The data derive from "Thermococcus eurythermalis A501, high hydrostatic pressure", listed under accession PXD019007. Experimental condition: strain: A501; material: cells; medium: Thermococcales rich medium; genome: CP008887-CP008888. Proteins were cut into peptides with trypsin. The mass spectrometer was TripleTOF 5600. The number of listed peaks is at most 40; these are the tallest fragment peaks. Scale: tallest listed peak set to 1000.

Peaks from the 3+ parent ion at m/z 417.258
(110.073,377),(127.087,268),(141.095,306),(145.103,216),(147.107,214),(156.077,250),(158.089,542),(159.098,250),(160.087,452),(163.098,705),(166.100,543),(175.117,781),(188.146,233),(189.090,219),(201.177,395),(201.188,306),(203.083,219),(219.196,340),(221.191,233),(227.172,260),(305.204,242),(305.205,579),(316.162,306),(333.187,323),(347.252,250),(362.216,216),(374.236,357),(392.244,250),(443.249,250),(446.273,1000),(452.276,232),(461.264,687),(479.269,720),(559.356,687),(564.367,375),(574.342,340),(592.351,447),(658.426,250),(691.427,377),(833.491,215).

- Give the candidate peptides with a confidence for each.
  (itraq8)-SSLVIITGR [high, 90%]

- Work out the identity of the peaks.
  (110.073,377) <none>,(127.087,268) <none>,(141.095,306) <none>,(145.103,216) <none>,(147.107,214) <none>,(156.077,250) <none>,(158.089,542) <none>,(159.098,250) <none>,(160.087,452) <none>,(163.098,705) <none>,(166.100,543) <none>,(175.117,781) <y1>,(188.146,233) <none>,(189.090,219) <none>,(201.177,395) <none>,(201.188,306) <none>,(203.083,219) <none>,(219.196,340) <none>,(221.191,233) <none>,(227.172,260) <none>,(305.204,242) <none>,(305.205,579) <none>,(316.162,306) <y3-NH3>,(333.187,323) <y3>,(347.252,250) <none>,(362.216,216) <none>,(374.236,357) <none>,(392.244,250) <b1>,(443.249,250) <none>,(446.273,1000) <y4>,(452.276,232) <none>,(461.264,687) <b2-H2O>,(479.269,720) <b2>,(559.356,687) <y5>,(564.367,375) <a3>,(574.342,340) <b3-H2O>,(592.351,447) <b3>,(658.426,250) <y6>,(691.427,377) <b4>,(833.491,215) <none>.

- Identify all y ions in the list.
  y1, y3, y4, y5 and y6.

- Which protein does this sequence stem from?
  ATPase (TEU_03735, A0A097QSQ2), residues 24 to 32.

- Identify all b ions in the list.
  b1, b2, b3 and b4.

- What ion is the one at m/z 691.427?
  Ion: b4. m/z: 691.427. Corresponds to the first 4 residues (SSLV), charge 1+.